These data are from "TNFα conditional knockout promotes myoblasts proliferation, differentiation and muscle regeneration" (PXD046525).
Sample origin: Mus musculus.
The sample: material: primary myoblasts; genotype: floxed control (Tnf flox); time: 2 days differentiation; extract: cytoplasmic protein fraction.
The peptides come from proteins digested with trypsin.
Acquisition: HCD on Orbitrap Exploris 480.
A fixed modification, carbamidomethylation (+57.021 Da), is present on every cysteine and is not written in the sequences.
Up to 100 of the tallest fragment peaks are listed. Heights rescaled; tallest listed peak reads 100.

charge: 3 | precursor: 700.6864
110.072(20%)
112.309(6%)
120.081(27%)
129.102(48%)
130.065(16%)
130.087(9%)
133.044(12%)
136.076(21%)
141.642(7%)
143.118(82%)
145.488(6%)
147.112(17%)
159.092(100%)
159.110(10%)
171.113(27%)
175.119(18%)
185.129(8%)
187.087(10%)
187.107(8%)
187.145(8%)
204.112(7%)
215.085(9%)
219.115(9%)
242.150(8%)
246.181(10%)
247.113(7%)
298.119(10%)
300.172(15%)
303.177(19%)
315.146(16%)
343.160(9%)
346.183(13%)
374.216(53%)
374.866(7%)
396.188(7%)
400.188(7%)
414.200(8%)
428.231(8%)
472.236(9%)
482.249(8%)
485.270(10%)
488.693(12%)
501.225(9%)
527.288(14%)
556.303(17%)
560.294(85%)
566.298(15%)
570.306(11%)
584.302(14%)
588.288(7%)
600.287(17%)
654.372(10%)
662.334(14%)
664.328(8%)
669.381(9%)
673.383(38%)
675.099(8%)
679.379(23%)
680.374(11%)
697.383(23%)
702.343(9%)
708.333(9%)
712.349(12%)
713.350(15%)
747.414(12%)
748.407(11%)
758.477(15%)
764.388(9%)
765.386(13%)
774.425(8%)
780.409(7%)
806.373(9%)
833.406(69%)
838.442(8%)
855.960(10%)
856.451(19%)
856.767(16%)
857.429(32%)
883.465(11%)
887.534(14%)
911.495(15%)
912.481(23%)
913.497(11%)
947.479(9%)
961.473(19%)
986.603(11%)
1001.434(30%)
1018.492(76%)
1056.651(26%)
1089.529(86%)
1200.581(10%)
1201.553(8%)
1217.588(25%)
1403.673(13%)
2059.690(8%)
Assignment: GLGN(deam)GLALWQAGQCLWAQR, 0.95
Theoretical neutral mass: 2099.0371 Da | Precursor error: +0.1 ppm | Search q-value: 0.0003 | Measured neutral mass: 2099.037 Da | Order taken from the database: G1-L2, G3-N4, L6-A7
Peak assignments: 133.04 C(cam) immonium, 143.12 a2, 159.09 W immonium, 171.11 b2, 175.12 y1, 185.13 LA internal, 242.15 GLA internal, 300.17 LW internal, 303.18 y2, 315.15 WQ internal, 343.16 b4, 374.22 y3, 400.19 b5, 428.23 LWQ internal, 501.23 y8-NH3++, 560.29 y4, 566.30 b7-H2O, 584.30 b7, 673.38 y5, 679.38 b8-H2O, 680.37 b8-NH3, 697.38 b8, 702.34 y11++, 833.41 y6, 883.47 b9, 961.47 y7, 1018.49 y8, 1089.53 y9, 1200.58 y10-NH3, 1217.59 y10, 1403.67 y11